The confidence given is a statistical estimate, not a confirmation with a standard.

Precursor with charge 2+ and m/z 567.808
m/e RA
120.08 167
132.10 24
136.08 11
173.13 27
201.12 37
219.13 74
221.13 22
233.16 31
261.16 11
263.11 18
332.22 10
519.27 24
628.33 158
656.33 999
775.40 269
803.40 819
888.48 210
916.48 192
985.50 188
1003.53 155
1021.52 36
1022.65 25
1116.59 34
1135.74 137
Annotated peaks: 132.10 [y1]; 219.13 [y2]; 332.22 [y3]; 519.27 [b5]; 656.33 [b6]; 803.40 [b7]; 916.48 [b8]; 201.12 [y2-H2O]; 985.50 [b9-H2O]; 628.33 [a6]; 775.40 [a7]; 888.48 [a8]; 233.16 [int FI-CO]; 261.16 [int FI]
Call: (pyro)-QPRPGHFISI
Reliability: 0.99
Mods: cyclisation to pyroglutamate on the N-terminus
Elemental formula: C53H79N15O13
Theoretical neutral mass: 1133.5982 Da
Explained intensity: 83%
Backbone bonds with an ion: 5 of 9
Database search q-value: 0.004
Species: Homo sapiens
Observed mass: 1133.601 Da

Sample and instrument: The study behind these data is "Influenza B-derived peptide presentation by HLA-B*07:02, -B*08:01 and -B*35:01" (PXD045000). This one is from Homo sapiens. The sample: strain: C1R.B*07:02; material: B-lymphoblastoid cells; genotype: transfected with HLA-B*07:02; treatment: uninfected; extract: HLA class I peptides immunopurified with W6/32 antibody; fraction: pool 9. Data were acquired on peptides that had not been treated with a protease. Spectra were acquired on Q Exactive.